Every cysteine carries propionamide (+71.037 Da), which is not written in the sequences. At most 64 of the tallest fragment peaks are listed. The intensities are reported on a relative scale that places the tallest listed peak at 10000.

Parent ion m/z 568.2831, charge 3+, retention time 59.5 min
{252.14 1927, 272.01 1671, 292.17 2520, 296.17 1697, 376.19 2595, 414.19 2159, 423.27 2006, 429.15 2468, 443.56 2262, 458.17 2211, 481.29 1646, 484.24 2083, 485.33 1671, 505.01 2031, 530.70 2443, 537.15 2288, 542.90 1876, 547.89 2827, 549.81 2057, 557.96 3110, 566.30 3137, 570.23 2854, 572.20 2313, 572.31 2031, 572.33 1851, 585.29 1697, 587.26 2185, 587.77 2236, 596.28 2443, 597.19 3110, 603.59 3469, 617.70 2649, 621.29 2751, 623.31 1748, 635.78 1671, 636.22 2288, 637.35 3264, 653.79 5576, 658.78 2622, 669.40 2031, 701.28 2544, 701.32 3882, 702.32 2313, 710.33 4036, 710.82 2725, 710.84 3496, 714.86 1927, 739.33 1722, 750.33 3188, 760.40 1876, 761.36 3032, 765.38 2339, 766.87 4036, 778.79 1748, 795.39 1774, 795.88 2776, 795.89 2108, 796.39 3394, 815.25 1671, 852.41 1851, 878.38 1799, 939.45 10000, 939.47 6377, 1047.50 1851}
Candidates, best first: {"LGLLDN[+0.9840]HSSEFNVTR": "95%"}
Elemental formula: C73H115N21O26
Calculated mass: 1701.8322 Da
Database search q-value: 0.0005
Source protein: Lon protease homolog, mitochondrial (LONP1, P36776)
Location: 445-459
Taxon: Homo sapiens
What each peak is: {"587.26": "y10-18^2", "587.77": "y10-17^2", "596.28": "y10^2", "653.79": "y11^2", "701.32": "y12-18^2", "710.33": "y12^2", "765.38": "y6", "766.87": "y13^2", "795.39": "y14^2", "795.89": "y14^2 13C", "796.39": "y14^2 13C2", "852.41": "y7", "939.45": "y8"}

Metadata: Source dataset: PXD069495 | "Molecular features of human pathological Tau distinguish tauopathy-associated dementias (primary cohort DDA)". The sample derives from Homo sapiens. Sample conditions: material: cerebral cortex; clinical group: chronic traumatic encephalopathy; extract: sarkosyl-insoluble fraction. Enzymatic digestion was performed using trypsin. Spectra were acquired on timsTOF Pro.